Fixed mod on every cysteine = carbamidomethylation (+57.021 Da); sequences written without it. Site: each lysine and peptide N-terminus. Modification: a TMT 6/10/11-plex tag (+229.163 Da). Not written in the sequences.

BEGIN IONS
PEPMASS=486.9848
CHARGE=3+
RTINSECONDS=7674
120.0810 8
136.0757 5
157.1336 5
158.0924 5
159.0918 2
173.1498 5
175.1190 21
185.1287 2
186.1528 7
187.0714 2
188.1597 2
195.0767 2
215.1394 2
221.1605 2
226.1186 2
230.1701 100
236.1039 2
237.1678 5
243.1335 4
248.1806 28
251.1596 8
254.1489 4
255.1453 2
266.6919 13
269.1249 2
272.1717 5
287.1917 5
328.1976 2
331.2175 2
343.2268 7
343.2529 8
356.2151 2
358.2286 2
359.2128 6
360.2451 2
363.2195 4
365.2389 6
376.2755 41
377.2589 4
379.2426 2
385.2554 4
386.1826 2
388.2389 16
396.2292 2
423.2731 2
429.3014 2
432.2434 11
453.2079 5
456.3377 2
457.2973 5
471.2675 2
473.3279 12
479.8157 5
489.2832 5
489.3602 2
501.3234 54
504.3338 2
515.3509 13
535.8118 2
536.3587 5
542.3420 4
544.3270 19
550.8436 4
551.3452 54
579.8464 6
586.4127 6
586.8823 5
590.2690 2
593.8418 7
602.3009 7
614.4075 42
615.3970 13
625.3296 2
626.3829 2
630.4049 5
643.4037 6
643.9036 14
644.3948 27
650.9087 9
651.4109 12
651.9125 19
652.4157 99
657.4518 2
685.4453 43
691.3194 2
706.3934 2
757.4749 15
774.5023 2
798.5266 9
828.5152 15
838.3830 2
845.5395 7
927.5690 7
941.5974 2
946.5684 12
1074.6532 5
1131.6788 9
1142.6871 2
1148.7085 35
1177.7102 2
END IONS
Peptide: GTLLALERK
Conf.: very strong
Other candidates: -
Modifications: only the fixed ones | Formula: C60[13C]8H121N15[15N]2O17 | Monoisotopic mass: 1457.9335 Da | Matched intensity: 45% | Cleavages seen: 8 of 8 | Protein: Thrombospondin-1 (THBS1, P07996) | Protein positions: 102-110 | Order taken from the database: none
Peaks accounted for:
  376.2755 y1+
  266.6919 y2++
  774.5023 y4+
  845.5395 y5+
  423.2731 y5++
  479.8157 y6++
  536.3587 y7++
  586.8823 y8++
  287.1917 b1+
  388.2389 b2+
  501.3234 b3+
  614.4075 b4+
  685.4453 b5+
  798.5266 b6+
  927.5690 b7+
  542.3420 b8++
  515.3509 y2-NH3+
  643.4037 y3-H2O+
  644.3948 y3-NH3+
  757.4749 y4-NH3+
  379.2426 y4-NH3++
  828.5152 y5-NH3+
  941.5974 y6-NH3+
  360.2451 a2+
  473.3279 a3+
  586.4127 a4+
  657.4518 a5+
  230.1701 cleaved tag

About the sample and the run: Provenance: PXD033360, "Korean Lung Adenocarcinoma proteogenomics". The sample comes from Homo sapiens. Conditions of this sample: material: lung tissue; clinical group: never-smoker lung adenocarcinoma without EGFR or ALK alteration; extract: tryptic peptides, high-pH reversed-phase fraction, global proteome; fraction: 21. Protease for the digest: trypsin. MS instrument: Q Exactive | fragmentation: HCD.